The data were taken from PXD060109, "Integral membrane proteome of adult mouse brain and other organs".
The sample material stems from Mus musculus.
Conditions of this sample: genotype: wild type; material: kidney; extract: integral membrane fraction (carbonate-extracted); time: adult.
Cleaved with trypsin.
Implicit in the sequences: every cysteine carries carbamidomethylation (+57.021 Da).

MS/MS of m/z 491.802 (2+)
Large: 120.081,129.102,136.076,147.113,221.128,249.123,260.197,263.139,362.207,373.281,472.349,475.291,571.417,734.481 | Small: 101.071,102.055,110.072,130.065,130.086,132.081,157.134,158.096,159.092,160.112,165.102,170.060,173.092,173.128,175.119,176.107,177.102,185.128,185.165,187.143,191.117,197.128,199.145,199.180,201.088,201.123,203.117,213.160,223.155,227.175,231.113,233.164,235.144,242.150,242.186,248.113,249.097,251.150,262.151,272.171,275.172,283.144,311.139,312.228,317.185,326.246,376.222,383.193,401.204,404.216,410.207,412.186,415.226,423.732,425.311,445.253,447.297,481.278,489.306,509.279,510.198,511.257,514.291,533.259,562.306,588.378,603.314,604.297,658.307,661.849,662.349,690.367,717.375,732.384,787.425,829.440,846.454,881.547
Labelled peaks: 147.113 y1 | 260.197 y2 | 373.281 y3 | 472.349 y4 | 571.417 y5 | 734.481 y6 | 881.547 y7 | 249.123 b2 | 412.186 b3 | 511.257 b4 | 129.102 y1-H2O | 130.086 y1-NH3 | 242.186 y2-H2O | 231.113 b2-H2O | 221.128 a2 | 185.165 int(VI-CO) | 199.145 int(VV) | 199.180 int(IL-CO) | 213.160 int(VI) | 227.175 int(IL) | 235.144 int(YV-CO) | 263.139 int(YV) | 283.144 int(FY-CO) | 311.139 int(FY) | 312.228 int(VVI) | 326.246 int(VIL) | 362.207 int(YVV) | 410.207 int(FYV) | 425.311 int(VVIL) | 475.291 int(YVVI) | 509.279 int(FYVV) | 120.081 immonium F | 136.076 immonium Y
Candidates, best first:
1. TFYVVILK	0.99
PTMs: none
Molecular formula: C50H79N9O11
Calculated monoisotopic mass: 981.5899 Da
Matched intensity: 73%
Bond coverage: 7 of 7
Measured neutral mass: 981.589 Da
Residues whose order the peaks leave open: none